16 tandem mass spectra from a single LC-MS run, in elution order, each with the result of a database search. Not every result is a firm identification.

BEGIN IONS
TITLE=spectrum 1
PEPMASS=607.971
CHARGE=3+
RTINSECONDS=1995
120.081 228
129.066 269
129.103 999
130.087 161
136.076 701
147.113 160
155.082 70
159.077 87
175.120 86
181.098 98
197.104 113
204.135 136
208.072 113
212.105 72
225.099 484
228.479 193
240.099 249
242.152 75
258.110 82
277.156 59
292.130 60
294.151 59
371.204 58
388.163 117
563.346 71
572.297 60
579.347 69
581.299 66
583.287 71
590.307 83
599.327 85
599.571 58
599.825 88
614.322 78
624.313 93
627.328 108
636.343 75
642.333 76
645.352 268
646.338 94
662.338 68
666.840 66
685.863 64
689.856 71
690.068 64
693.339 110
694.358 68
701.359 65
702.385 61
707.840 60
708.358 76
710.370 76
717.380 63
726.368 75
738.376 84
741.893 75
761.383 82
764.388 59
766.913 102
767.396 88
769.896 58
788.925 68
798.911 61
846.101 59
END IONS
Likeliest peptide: SHYLLNESNRAELM[+15.9949]K at M+1
Assignment confidence: favoured, 80%
Peak annotations:
129.103  y1-H2O
130.087  y1-NH3
136.076  immonium Y
147.113  y1
197.104  a2
225.099  b2
294.151  y2
388.163  b3
614.322  b5
707.840  b12(2+)
708.358  y12-H2O(2+)
710.370  b6-H2O
717.380  y12(2+)
764.388  b13(2+)
766.913  y13-CH4SO(2+)
798.911  y13(2+)

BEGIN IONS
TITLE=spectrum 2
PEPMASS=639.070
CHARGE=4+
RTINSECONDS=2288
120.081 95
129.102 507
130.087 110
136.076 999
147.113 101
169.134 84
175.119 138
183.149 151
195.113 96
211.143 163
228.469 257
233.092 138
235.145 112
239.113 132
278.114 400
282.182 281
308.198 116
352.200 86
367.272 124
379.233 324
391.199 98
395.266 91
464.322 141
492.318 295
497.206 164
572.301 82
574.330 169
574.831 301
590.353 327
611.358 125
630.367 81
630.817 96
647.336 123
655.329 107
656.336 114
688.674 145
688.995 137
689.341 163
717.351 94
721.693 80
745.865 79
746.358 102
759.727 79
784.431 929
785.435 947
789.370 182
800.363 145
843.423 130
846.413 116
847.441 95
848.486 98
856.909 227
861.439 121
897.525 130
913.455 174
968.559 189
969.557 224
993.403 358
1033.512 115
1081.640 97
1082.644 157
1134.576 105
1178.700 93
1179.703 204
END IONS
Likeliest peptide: KESNLTSTLSGGGGGATADSLGGKEEK at M+2
Assignment confidence: probable, 90%
Calculated monoisotopic mass: 2550.2409 Da | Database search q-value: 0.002 | Source protein: Homeobox protein Hox-C6 (HOXC6, P09630) | Protein's organism: Homo sapiens
Peak annotations:
129.102  y1-H2O
130.087  y1-NH3
147.113  y1
572.301  b5
647.336  y6
655.329  b6-H2O
656.336  b6-NH3
717.351  y16(2+)
745.865  y17(2+)
789.370  y18(2+)
843.423  b8-H2O
847.441  y8
861.439  b8
1033.512  y10
1134.576  y11

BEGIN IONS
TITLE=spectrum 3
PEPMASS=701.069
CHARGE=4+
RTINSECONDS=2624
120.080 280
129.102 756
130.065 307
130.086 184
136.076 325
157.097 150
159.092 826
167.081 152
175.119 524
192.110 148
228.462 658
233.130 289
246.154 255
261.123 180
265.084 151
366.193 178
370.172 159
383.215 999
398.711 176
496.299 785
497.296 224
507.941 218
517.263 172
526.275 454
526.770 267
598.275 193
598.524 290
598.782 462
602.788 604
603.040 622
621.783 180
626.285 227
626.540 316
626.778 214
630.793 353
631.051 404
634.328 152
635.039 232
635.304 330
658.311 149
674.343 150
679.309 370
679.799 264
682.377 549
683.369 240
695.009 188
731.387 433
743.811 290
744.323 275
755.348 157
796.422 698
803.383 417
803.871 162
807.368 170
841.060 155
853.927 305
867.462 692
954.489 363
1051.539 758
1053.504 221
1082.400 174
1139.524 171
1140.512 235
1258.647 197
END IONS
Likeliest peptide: IC[+47.9847]EGSEDKERPDQTNPSANWLHAR
Assignment confidence: outside chance, 35%
Peak annotations:
159.092  immonium W
175.119  y1
192.110  y3(2+)
246.154  y2
265.084  b2
370.172  int NPSA
383.215  y3
398.711  y6(2+)
496.299  y4
517.263  y9-H2O(2+)
526.275  y9(2+)
602.788  y21(4+)
603.040  y21(4+)+i
682.377  y5
796.422  y6
803.383  y21(3+)
867.462  y7
954.489  y8
1051.539  y9

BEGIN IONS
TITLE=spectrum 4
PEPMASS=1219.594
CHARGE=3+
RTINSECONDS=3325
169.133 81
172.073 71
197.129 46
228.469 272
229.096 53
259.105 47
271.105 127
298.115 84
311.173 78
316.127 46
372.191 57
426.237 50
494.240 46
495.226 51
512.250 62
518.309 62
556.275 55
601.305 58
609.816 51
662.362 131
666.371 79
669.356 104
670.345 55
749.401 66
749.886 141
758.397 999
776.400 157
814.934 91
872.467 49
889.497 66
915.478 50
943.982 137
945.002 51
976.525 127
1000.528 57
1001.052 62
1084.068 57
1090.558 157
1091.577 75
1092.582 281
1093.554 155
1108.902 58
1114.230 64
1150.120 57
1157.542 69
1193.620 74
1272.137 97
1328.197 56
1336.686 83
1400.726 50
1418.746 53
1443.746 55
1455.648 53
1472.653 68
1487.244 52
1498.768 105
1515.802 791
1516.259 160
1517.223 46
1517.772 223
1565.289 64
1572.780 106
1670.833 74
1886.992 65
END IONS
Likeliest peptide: none found

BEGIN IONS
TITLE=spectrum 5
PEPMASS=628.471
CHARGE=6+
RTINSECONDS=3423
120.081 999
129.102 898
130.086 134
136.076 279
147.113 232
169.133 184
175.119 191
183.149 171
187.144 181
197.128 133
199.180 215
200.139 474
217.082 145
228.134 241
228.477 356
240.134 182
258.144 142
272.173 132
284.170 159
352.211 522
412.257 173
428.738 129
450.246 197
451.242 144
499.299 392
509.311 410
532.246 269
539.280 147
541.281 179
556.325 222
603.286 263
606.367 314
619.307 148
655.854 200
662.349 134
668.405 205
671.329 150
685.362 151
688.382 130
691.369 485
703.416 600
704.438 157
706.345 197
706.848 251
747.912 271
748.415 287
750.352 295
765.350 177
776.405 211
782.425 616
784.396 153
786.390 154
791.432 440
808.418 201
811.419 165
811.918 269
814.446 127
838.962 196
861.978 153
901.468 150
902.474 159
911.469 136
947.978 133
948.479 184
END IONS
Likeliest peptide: ILEHMPVSNQKPDTDEAEDPEKMLANFESGKHK at M+1
Assignment confidence: uncertain, 55%
Peak annotations:
120.081  immonium F
129.102  y1-H2O
130.086  y1-NH3
147.113  y1
199.180  a2
284.170  y2
539.280  y14(3+)
556.325  y5
685.362  y6
808.418  y14(2+)

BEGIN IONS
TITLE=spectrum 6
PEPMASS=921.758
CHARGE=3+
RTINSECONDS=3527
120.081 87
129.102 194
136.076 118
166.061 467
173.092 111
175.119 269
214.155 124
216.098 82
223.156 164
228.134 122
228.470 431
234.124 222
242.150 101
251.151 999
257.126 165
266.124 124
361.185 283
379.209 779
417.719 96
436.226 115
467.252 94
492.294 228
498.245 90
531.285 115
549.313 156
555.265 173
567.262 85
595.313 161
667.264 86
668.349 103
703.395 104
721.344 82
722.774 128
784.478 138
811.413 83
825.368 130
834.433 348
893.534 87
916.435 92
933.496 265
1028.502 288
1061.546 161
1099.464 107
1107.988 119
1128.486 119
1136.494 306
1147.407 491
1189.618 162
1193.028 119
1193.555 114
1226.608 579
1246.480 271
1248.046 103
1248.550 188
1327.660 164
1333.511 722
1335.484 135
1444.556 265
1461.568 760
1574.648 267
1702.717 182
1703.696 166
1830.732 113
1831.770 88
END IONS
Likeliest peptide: IHQIGPGMVQQIQSVCM[+15.9949]E[-18.0106]CQGHGER
Assignment confidence: probable, 85%
Calculated monoisotopic mass: 2762.2509 Da | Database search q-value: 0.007 | Source protein: DnaJ homolog subfamily A member 1 (DNAJA1, P31689) | Protein's organism: Homo sapiens
Peak annotations:
175.119  y1
214.155  int QI-CO
216.098  int QS
223.156  a2
228.134  int VQ
242.150  int QI
251.151  b2
257.126  int QQ
266.124  int HQ
361.185  y3
379.209  b3
417.719  b8(2+)
467.252  b9(2+)
492.294  b4
498.245  y4
531.285  b10(2+)
549.313  b5
555.265  y5
595.313  b11(2+)
667.264  y12(2+)
703.395  b7
722.774  y13-NH3(2+)
834.433  b8
933.496  b9
1061.546  b10
1099.464  y20-NH3(2+)
1107.988  y20(2+)
1136.494  y21(2+)
1147.407  y10
1189.618  b11
1193.028  y22(2+)
1193.555  b22-NH3(2+)
1246.480  y11
1248.046  y23-H2O(2+)
1248.550  y23-NH3(2+)
1333.511  y12
1444.556  y13-NH3
1461.568  y13
1574.648  y14
1702.717  y15

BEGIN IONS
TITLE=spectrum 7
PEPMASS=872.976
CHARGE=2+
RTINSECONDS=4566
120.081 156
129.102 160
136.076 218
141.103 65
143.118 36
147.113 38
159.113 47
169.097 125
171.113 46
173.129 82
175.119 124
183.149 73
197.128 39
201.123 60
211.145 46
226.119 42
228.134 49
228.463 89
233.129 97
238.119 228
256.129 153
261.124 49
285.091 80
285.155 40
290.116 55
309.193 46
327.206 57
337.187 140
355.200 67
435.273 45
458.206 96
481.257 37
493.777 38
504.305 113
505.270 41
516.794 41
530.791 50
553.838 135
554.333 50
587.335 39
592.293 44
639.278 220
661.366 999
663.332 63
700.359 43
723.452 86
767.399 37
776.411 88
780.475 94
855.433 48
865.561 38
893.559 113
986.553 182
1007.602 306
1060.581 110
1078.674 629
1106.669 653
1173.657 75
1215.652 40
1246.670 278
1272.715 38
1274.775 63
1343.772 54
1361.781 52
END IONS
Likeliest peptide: RPLVASVGLNVPASVCY
Assignment confidence: secure, 99%
Calculated monoisotopic mass: 1743.9342 Da | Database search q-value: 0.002
Peak annotations:
136.076  immonium Y
238.119  int PAS-H2O
256.129  int PAS
285.091  y2
285.155  int GLN
290.116  int SVC
355.200  int VPAS
458.206  int PASVC
504.305  b10(2+)
553.838  b11(2+)
639.278  y6
723.452  b7
780.475  b8
865.561  a9
893.559  b9
1007.602  b10
1078.674  a11
1106.669  b11
1343.772  b14-H2O
1361.781  b14

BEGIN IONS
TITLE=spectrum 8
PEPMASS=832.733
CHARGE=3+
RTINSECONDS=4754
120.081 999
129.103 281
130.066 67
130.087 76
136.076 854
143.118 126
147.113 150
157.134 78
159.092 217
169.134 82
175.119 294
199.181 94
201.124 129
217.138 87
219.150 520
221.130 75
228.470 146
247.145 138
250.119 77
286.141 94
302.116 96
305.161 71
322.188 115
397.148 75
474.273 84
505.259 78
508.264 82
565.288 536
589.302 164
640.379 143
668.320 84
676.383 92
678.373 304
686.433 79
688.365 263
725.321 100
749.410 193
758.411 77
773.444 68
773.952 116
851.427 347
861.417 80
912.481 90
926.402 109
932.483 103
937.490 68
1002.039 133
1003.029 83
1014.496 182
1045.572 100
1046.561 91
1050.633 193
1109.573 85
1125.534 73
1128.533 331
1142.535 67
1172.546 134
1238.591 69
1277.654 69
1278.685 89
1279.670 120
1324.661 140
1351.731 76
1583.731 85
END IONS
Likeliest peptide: FVDGLMIHSGDPVNYYVDT[+27.9949]AVR
Assignment confidence: uncertain, 40%
Peak annotations:
120.081  immonium F
136.076  immonium Y
175.119  y1
219.150  a2
247.145  b2
286.141  int DGL
397.148  int HSGD
474.273  y4
589.302  y5
688.365  y6
851.427  y7
1014.496  y8
1125.534  y20(2+)
1128.533  y9
1172.546  b11
1324.661  y11
1583.731  y14

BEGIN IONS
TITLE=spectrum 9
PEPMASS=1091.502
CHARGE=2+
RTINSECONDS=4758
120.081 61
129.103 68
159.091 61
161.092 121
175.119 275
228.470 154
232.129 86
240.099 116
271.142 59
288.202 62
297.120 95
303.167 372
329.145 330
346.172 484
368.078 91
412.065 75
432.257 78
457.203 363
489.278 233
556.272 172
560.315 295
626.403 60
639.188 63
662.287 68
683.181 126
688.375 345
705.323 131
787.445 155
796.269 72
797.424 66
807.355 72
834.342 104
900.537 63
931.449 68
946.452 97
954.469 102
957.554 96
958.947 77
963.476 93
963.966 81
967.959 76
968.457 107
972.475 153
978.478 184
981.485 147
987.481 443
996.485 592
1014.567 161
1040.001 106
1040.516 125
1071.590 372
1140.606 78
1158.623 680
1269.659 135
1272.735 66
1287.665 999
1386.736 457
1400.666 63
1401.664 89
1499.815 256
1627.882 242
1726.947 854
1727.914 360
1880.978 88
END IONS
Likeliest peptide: NLNDNQPMFEEVNCTGSIR at M+1
Assignment confidence: uncertain, 45%
Peak annotations:
120.081  immonium F
175.119  y1
288.202  y2
432.257  y4
457.203  b4
978.478  y9

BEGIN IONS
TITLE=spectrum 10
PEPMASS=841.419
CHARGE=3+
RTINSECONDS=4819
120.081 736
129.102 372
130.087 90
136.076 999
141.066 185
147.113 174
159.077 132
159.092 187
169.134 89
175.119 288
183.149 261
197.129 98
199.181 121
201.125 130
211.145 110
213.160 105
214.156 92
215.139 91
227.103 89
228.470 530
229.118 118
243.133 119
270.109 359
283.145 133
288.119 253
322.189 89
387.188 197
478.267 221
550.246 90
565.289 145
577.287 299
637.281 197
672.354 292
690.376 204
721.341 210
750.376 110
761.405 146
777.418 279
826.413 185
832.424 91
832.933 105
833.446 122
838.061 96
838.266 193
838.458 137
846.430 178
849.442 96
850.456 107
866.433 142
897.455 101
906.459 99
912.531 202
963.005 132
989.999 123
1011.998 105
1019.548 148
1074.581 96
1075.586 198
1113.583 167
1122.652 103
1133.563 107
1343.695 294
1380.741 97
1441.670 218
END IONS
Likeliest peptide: GTEVLLEEPLPLETARES[+79.9663]PSFK
Assignment confidence: favoured, 75%
Other possibilities: GTEVLLEEPLPLET[+79.9663]ARESPSFK [outside chance, 25%]
Positional isomers that this scan does not fully resolve.
Source protein: Zinc finger protein 263 (ZNF263, O14978) | Protein's organism: Homo sapiens
Peak annotations for the first candidate:
120.081  immonium F
129.102  y1-H2O
130.087  y1-NH3
141.066  b2-H2O
147.113  y1
159.077  b2
270.109  b3-H2O
288.119  b3
387.188  b4
478.267  y4
672.354  y12-H3PO4(2+)
721.341  y12(2+)
777.418  y14-H3PO4(2+)
826.413  y14(2+)
906.459  y16-H3PO4(2+)
963.005  y17-H3PO4(2+)
1011.998  y17(2+)
1019.548  y18-H3PO4(2+)
1133.563  y10-H3PO4
1343.695  y12-H3PO4
1441.670  y12

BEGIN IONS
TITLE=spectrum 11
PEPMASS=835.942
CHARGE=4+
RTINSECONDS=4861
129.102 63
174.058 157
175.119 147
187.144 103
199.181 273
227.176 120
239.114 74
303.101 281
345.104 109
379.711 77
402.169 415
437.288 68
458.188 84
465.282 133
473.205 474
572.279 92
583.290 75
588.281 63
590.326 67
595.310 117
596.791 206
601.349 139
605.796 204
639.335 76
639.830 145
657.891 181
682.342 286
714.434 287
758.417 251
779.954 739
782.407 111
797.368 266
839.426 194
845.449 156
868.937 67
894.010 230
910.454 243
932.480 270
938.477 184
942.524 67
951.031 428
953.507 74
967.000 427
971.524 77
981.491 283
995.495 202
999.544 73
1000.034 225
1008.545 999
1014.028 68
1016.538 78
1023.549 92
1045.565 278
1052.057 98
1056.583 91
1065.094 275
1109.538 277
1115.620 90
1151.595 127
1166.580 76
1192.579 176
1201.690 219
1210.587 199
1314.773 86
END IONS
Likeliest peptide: unknown

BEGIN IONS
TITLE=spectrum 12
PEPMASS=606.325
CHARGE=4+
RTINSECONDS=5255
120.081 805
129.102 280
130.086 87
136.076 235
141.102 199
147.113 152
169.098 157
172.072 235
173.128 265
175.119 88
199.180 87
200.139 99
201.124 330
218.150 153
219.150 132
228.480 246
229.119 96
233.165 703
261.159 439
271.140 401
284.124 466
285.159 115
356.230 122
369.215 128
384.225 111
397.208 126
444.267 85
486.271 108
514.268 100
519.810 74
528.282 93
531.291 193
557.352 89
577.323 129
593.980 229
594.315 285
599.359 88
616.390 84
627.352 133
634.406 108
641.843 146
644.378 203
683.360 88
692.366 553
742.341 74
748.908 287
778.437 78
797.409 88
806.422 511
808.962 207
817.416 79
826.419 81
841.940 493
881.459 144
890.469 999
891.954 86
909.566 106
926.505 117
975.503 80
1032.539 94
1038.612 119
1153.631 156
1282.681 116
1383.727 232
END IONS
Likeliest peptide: DAQQQVKALGTERT[+27.9949]TLEGHLAK
Assignment confidence: outside chance, 20%
Other possibilities: DAQQQVKALGTERTT[+27.9949]LEGHLAK [outside chance, 20%]
Positional isomers that this scan does not fully resolve.
Peak annotations for the first candidate:
129.102  y1-H2O
130.086  y1-NH3
147.113  y1
200.139  y2-H2O
201.124  y2-NH3
218.150  y2
384.225  y7(2+)
577.323  y10(2+)
641.843  y11(2+)
683.360  y12-H2O(2+)
692.366  y12(2+)
1153.631  y10
1282.681  y11
1383.727  y12

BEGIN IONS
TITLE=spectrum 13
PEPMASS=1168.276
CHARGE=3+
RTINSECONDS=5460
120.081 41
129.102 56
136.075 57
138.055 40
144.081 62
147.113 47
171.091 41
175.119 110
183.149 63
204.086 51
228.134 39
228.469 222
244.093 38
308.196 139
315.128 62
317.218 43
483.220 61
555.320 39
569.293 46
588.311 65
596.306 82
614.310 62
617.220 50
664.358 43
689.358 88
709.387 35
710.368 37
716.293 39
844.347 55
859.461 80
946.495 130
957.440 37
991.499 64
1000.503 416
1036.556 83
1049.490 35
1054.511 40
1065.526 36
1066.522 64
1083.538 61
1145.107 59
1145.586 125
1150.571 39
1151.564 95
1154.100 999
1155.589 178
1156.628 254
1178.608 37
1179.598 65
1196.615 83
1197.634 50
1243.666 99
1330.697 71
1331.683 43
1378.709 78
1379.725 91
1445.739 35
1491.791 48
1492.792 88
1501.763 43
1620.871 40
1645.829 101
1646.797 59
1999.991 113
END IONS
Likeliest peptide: no peptide assigned

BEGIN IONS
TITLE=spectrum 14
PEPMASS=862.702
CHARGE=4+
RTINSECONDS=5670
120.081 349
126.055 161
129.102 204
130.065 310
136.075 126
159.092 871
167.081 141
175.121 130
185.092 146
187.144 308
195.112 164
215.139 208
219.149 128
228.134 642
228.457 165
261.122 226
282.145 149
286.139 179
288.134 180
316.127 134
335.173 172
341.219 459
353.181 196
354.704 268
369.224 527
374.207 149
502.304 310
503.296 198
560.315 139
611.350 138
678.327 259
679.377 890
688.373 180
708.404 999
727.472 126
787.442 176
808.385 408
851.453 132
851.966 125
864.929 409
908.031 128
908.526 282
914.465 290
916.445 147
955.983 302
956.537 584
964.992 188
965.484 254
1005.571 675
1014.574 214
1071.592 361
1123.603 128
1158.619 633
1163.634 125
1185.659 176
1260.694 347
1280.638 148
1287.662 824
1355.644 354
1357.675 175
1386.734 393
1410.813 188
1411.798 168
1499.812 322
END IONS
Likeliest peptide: no peptide assigned

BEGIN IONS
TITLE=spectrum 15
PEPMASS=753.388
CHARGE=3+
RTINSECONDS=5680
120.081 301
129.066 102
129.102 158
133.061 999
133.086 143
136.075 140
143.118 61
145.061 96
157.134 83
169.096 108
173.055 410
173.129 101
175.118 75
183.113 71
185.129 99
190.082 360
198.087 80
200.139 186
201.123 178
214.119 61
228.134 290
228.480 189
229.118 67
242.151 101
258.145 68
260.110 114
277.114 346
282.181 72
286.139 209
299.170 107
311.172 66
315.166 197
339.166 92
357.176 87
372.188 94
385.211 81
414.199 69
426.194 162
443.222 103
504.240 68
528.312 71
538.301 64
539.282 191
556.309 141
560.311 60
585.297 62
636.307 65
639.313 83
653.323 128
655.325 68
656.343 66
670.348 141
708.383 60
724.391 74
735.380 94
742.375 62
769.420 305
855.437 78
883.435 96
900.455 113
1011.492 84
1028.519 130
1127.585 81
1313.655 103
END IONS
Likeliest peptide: LANSGINVMQVADLQSINISGN
Assignment confidence: secure, 99%
Calculated monoisotopic mass: 2257.1372 Da | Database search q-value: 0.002 | Source protein: Transcription factor Sp1 (SP1, P08047) | Protein's organism: Homo sapiens
Peak annotations:
133.061  y1
145.061  int SG
157.134  a2
173.055  y2-NH3
173.129  int SI-CO
183.113  int SI-H2O
185.129  b2
190.082  y2
200.139  int IN-CO
201.123  int SI
214.119  int NV
228.134  int IN
229.118  int DL
242.151  int LQ
258.145  int SGI
277.114  y3
286.139  int VAD
299.170  b3
315.166  int SIN
357.176  int DLQ
372.188  y4-H2O
414.199  int QVAD
426.194  b5-NH3
443.222  b5
504.240  y5
528.312  a6
538.301  b6-H2O
539.282  b6-NH3
556.309  b6
653.323  b7-NH3
670.348  b7
769.420  b8
883.435  b9-NH3
900.455  b9
1011.492  b10-NH3
1028.519  b10
1127.585  b11
1313.655  b13

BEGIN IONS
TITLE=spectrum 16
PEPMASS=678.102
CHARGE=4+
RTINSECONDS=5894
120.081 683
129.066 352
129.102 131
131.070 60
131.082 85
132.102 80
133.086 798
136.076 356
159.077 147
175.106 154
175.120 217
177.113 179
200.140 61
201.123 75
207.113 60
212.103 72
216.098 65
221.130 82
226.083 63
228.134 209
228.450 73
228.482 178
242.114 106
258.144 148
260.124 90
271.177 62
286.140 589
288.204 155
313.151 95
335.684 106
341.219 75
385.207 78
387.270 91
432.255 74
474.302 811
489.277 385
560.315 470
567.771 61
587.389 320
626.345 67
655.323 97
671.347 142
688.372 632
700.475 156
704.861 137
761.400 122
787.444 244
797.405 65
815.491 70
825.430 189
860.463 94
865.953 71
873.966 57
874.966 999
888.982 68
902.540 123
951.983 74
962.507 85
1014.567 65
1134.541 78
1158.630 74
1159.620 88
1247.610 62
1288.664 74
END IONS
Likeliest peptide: not identified

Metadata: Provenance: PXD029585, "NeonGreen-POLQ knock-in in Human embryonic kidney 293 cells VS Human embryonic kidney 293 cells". Sample origin: Homo sapiens. Sample details: strain: HEK-293T; material: nuclear extract; extract: mNeonGreen-Trap immunoprecipitation. Proteolysis: trypsin. Instrument = Orbitrap Exploris 480; fragmentation = HCD.